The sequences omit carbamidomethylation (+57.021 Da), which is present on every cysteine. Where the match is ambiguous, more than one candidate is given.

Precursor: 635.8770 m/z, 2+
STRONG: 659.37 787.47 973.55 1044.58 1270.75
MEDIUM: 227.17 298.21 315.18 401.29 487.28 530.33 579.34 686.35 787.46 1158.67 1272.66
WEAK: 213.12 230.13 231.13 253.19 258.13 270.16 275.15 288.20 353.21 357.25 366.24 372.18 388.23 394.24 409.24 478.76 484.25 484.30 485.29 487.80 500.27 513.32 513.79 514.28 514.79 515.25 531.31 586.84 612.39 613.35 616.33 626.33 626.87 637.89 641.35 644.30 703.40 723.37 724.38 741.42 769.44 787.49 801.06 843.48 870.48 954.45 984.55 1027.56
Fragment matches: 288.20 y2 +LR, 401.29 y3 +I, 530.33 y4 +E, 659.37 y5 +E, 787.47 y6 +K, 394.24 y6²⁺, 973.55 y7 +W, 487.28 y7²⁺, 1044.58 y8 +A, 579.34 y9²⁺ +L, 227.17 b2 +LL, 298.21 b3 +A, 484.30 b4 +W, 612.39 b5 +K, 741.42 b6 +E, 870.48 b7 +E, 478.76 y7-NH3²⁺, 1027.56 y8-NH3, 513.79 y8-H2O²⁺, 514.28 y8-NH3²⁺, 626.87 precursor-H2O²⁺, 1270.75 precursor, 230.13 int(AW-CO), 258.13 int(AW), 372.18 int(EEI), 500.27 int(KEEI), 514.79 y8-NH3²⁺ isotope
Shortlist:
#1 LLAWKEEILR - 99%
Formula: C60H99N15O15; Explained intensity: 76%; Cleavages seen: 8 of 9; Source protein: RNA polymerase-binding transcription factor DksA (dksA, B8H0C0); Protein's organism: Caulobacter vibrioides; Measured neutral mass: 1269.739 Da; Residues the ladder does not order: L9-R10

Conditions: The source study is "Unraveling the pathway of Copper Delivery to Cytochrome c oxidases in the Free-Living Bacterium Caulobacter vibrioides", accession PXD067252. The sample under study is from Caulobacter vibrioides NA1000. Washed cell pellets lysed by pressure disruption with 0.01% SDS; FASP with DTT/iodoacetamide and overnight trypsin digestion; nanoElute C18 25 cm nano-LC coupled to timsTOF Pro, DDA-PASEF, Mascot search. Sample conditions: strain: NA1000; material: whole cells. Digestion of the proteins employed trypsin. Note that the instrument was timsTOF Pro.